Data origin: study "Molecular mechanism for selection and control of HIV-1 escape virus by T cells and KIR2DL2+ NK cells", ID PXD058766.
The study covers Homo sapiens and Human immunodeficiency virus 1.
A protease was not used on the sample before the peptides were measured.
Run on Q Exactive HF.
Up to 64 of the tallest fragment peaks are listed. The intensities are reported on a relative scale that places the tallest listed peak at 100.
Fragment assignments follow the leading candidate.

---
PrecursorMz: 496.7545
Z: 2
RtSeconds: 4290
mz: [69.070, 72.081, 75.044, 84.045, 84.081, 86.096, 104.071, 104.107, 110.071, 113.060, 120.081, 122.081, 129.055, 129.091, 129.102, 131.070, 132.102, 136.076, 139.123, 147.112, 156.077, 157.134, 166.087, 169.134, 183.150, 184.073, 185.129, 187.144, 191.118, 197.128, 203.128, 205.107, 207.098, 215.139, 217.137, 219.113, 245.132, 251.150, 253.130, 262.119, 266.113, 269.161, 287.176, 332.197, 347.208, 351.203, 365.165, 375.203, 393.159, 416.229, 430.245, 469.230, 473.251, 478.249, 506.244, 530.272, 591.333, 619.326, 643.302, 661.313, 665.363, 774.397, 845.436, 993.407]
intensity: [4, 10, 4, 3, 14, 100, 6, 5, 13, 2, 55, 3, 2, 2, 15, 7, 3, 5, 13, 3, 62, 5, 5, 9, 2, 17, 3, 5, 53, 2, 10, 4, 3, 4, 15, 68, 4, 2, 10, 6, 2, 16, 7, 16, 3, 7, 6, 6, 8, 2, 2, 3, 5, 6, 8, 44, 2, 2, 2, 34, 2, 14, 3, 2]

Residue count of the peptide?
9 residues in total.

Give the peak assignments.
156.08	y1+ +H
269.16	y2+ +I
416.23	y3+ +F
473.25	y4+ +G
530.27	y5+ +G
661.31	y6+ +M
774.40	y7+ +I
845.44	y8+ +A
219.11	b2+ +FA
332.20	b3+ +I
251.15	y2-H2O+
191.12	a2+
157.13	int. AI-CO
185.13	int. AI
217.14	int. IM-CO
245.13	int. IM
262.12	int. GGF
375.20	int. GGFI
393.16	int. MGGF
86.10	immonium L/I
110.07	immonium H
120.08	immonium F

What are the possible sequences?
FAIMGGFIH, very strong, 99%